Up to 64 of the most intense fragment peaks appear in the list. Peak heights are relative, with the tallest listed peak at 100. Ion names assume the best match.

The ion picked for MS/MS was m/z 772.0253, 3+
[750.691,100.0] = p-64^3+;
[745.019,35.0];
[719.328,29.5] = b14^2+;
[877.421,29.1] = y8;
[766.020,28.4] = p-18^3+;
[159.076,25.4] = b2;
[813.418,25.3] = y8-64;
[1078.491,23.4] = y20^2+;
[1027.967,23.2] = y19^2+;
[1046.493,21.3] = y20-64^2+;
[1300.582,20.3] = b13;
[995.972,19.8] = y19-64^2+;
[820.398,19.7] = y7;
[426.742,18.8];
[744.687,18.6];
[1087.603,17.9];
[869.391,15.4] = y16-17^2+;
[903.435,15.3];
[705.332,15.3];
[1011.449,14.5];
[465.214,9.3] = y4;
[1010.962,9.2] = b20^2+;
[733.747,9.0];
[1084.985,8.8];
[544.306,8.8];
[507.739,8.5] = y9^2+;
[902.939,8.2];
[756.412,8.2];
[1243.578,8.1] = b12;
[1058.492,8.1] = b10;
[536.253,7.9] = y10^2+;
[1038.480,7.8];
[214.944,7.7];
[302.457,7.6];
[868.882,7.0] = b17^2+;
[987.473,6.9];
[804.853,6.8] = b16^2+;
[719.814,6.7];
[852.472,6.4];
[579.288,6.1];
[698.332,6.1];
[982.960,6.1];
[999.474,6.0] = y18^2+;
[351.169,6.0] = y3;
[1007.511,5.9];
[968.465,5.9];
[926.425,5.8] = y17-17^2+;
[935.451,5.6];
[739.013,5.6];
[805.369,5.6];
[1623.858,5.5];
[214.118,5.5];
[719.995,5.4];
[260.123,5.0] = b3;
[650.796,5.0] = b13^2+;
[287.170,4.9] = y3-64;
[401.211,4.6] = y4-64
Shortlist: {"SATGENDRVQGQGHGNQINGM[+15.9949]K": "almost certain"}
Modified residues: oxidation on M21; Chemical formula: C90H148N34O36S; Monoisotopic mass: 2313.0516 Da; Explained intensity: 63%; Order not shown by the fragments: S1-A2, E5-Q10, G11-Q12, M21-K22

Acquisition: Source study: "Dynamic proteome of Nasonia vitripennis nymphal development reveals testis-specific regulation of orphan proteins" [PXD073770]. Origin (species): Nasonia vitripennis. Protease: trypsin. Mass spectrometer: Q Exactive HF.